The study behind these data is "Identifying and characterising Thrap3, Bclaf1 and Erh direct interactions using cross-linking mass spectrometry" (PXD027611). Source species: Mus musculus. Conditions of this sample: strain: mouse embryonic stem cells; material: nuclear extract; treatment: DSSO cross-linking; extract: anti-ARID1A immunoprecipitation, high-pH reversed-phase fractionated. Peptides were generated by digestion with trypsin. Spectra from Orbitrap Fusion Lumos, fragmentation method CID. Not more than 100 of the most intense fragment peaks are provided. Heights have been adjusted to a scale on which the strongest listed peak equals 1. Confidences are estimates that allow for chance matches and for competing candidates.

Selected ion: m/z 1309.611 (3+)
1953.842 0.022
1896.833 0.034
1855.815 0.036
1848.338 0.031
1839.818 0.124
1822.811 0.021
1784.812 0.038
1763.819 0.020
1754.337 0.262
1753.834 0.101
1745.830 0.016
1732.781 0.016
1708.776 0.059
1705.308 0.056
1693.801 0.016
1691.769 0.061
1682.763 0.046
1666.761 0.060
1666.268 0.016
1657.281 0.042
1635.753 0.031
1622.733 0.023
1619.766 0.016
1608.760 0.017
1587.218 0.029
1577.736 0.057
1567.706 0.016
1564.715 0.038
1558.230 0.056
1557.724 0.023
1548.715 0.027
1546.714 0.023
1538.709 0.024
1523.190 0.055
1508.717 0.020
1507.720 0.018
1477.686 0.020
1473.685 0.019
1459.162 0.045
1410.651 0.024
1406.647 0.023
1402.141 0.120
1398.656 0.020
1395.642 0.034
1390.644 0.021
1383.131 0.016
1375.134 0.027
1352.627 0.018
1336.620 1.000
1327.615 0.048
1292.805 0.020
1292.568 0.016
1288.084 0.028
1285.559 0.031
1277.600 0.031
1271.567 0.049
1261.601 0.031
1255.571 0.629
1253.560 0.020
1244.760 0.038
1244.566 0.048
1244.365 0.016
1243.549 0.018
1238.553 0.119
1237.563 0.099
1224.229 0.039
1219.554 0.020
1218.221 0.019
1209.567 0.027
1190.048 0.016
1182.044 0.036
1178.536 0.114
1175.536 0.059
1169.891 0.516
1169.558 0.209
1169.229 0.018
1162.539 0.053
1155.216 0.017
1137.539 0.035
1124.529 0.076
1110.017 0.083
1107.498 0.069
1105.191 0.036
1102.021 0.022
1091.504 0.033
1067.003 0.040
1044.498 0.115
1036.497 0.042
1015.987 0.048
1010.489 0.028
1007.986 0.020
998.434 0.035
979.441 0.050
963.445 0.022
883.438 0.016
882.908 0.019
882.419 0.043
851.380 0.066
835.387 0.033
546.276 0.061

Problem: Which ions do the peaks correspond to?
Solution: 546.28 [y(4)] | 851.38 [y(7)] | 979.44 [y(8)] | 1107.50 [y(9)] | 1178.54 [y(10)] | 1277.60 [y(11)] | 1406.65 [y(12)] | 1477.69 [y(13)] | 1564.72 [y(14)] | 1635.75 [y(15)] | 1763.82 [y(16)] | 1015.99 [y(19)^2] | 1044.50 [y(20)^2] | 1110.02 [y(21)^2] | 1175.54 [y(22)^2] | 1288.08 [y(24)^2] | 1336.62 [y(25)^2] | 1402.14 [y(26)^2] | 1459.16 [y(27)^2] | 1523.19 [y(28)^2] | 1587.22 [y(29)^2] | 1622.73 [y(30)^2] | 1666.27 [y(31)^2] | 1010.49 [b(11)] | 1124.53 [b(12)] | 1255.57 [b(13)] | 1352.63 [b(14)] | 1577.74 [b(16)] | 1708.78 [b(17)] | 1839.82 [b(18)] | 1896.83 [b(19)] | 1953.84 [b(20)] | 1546.71 [y(14)-H2O] | 1327.62 [y(25)-H2O^2] | 1237.56 [b(13)-H2O] | 1238.55 [b(13)-NH3] | 1666.76 [y(31)^2 isotope]

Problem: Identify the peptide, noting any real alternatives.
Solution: VSAPPGSSAQQNMPPQMMGGPIQASAEVAQQGTM(ox)WQGR (very high, 99%)

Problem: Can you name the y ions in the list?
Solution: y4, y7, y8, y9, y10, y11, y12, y13, y14, y15, y16, y19, y20, y21, y22, y24, y25, y26, y27, y28, y29, y30 and y31.

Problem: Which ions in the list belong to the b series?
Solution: b11, b12, b13, b14, b16, b17, b18, b19 and b20.

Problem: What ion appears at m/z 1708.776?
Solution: The ion b(17) gives the peak at m/z 1708.776; it corresponds to the first 17 residues (VSAPPGSSAQQNMPPQM), charge 1+.